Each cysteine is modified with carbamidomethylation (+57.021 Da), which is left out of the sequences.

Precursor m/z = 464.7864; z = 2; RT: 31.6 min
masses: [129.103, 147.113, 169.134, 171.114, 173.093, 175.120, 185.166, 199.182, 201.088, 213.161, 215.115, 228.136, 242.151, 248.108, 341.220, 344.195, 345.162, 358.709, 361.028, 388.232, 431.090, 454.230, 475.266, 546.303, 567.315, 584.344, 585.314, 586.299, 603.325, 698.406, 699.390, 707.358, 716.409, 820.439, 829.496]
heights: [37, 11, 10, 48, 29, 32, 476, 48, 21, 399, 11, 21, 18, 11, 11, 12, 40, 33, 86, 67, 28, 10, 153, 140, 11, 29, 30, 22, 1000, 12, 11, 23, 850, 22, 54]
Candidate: VLIGASGVGR (confidence 0.99)
PTMs: none
Formula: C40H73N13O12
Share of listed intensity explained: 88%
Backbone bonds with an ion: 7 of 9
Protein match: 55 kDa erythrocyte membrane protein (MPP1, Q00013)
Taxon: Homo sapiens
Residues the ladder does not order: G7-G9
Peak assignments: 171.114 -> int. IG, 175.120 -> y1, 185.166 -> a2, 213.161 -> b2, 215.115 -> y2-NH3, 242.151 -> int. IGA, 358.709 -> y8++, 388.232 -> y4, 475.266 -> y5, 546.303 -> y6, 585.314 -> y7-H2O, 586.299 -> y7-NH3, 603.325 -> y7, 698.406 -> y8-H2O, 716.409 -> y8, 829.496 -> y9

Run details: The analysed material came from Homo sapiens. Dissociation method: HCD.